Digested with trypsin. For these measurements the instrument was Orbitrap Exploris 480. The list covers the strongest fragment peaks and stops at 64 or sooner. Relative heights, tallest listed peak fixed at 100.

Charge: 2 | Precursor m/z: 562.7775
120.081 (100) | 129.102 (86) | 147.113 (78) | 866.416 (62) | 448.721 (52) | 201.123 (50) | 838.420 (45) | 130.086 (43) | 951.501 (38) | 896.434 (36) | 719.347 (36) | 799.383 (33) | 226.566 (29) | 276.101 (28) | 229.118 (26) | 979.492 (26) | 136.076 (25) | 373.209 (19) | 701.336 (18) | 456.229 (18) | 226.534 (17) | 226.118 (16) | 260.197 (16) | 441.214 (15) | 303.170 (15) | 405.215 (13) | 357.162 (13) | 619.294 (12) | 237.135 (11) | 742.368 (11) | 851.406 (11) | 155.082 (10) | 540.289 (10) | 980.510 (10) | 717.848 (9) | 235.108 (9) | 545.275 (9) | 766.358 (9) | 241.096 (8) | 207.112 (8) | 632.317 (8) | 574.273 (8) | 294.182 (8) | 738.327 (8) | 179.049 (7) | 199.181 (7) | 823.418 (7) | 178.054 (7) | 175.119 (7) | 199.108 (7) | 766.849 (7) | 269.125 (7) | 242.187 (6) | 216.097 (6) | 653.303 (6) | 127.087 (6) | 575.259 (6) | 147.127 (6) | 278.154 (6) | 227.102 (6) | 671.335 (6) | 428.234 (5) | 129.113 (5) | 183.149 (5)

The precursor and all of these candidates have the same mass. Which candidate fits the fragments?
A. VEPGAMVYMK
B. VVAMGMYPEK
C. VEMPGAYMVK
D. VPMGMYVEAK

Result: A, VEPGAMVYMK.

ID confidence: 99%
Annotated peaks:
ion	m/z
y1-H2O	129.10
y1-NH3	130.09
immonium Y	136.08
y1	147.11
a2	201.12
internal PGA	226.12
b2	229.12
y2	278.15
y3	441.21
y8^2+	448.72
internal PGAMV	456.23
y4	540.29
internal PGAMVY	619.29
y5	671.34
y6	742.37
y7	799.38
y8	896.43